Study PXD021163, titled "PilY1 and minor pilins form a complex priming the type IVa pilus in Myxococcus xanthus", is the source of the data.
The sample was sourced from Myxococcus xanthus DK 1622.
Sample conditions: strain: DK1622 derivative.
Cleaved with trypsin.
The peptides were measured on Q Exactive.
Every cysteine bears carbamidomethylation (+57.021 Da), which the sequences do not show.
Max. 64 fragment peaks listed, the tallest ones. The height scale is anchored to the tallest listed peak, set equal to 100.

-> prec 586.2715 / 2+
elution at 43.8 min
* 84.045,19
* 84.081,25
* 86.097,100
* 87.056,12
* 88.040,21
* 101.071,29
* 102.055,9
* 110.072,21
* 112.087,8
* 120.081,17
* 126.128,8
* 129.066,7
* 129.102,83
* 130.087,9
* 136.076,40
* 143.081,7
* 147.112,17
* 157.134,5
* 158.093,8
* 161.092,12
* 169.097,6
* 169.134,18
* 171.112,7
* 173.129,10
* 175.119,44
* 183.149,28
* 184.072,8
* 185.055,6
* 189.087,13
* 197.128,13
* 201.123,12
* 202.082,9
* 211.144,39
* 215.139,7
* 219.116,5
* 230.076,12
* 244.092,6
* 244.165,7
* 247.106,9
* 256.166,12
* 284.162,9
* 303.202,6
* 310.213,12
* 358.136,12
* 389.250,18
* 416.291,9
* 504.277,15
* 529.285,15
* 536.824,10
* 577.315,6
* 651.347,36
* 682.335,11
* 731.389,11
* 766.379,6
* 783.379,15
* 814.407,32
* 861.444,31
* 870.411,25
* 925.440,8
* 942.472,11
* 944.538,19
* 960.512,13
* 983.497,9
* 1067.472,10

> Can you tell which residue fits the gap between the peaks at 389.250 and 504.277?
The gap equals 115.027 and corresponds to aspartate (D), which has a residue mass of 115.027.

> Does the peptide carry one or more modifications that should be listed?
No, nothing to report.

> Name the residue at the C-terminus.
R, arginine.

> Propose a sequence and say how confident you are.
  NDQYFDTLR - 0.99

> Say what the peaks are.
84.045 immonium Q-17; 86.097 immonium L/I; 87.056 a1; 88.040 immonium D; 101.071 immonium Q; 112.087 immonium R-17; 120.081 immonium F; 136.076 immonium Y; 158.093 y1-17; 175.119 y1; 202.082 a2; 230.076 b2; 358.136 b3; 389.250 y3; 504.277 y4; 651.347 y5; 814.407 y6; 925.440 y7-17; 942.472 y7

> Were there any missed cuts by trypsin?
Count: 0.